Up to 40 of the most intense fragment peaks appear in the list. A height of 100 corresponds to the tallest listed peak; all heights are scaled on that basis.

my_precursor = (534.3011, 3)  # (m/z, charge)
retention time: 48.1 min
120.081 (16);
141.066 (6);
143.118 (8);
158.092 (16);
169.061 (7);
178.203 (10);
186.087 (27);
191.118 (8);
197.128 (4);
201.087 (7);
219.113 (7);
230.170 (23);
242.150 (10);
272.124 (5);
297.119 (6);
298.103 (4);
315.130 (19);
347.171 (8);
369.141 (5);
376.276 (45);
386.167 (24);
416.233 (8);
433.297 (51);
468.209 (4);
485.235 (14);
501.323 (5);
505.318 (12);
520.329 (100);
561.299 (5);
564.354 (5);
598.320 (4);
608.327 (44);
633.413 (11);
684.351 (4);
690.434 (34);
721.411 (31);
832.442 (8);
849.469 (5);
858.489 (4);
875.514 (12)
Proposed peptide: NAEAVLQGQGLSGK(tmt)
Confidence: 99%
Modified residues: a TMT 6/10/11-plex tag on K14
Calculated mass: 1599.8783 Da
Mass error: +2.0 ppm
Bonds covered: 11 of 13
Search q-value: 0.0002
Measured neutral mass: 1599.881 Da
Order not shown by the fragments: N1-A2, G8-Q9
Peak identities:
120.081 (16) ?;
141.066 (6) ?;
143.118 (8) ?;
158.092 (16) a2;
169.061 (7) b2-NH3;
178.203 (10) ?;
186.087 (27) b2;
191.118 (8) ?;
197.128 (4) ?;
201.087 (7) internal AE;
219.113 (7) ?;
230.170 (23) whole tag;
242.150 (10) internal LQ;
272.124 (5) internal AEA;
297.119 (6) b3-H2O;
298.103 (4) b3-NH3;
315.130 (19) b3;
347.171 (8) ?;
369.141 (5) b4-NH3;
376.276 (45) y1;
386.167 (24) b4;
416.233 (8) ?;
433.297 (51) y2;
468.209 (4) b5-NH3;
485.235 (14) b5;
501.323 (5) ?;
505.318 (12) ?;
520.329 (100) y3;
561.299 (5) ?;
564.354 (5) ?;
598.320 (4) b6;
608.327 (44) ?;
633.413 (11) y4;
684.351 (4) ?;
690.434 (34) y5;
721.411 (31) ?;
832.442 (8) ?;
849.469 (5) ?;
858.489 (4) y7-NH3;
875.514 (12) y7

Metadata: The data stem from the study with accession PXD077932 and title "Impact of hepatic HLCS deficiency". Sample species: Mus musculus. Experimental condition: run type: fraction series; material: liver; genotype: Hlcs floxed; time: 24 h fasted; tmt mix: eGFP-injected control and iCre-injected Hlcs liver knockout; fraction: 18. The protease used was trypsin. Run on Orbitrap Fusion Lumos, fragmented with HCD.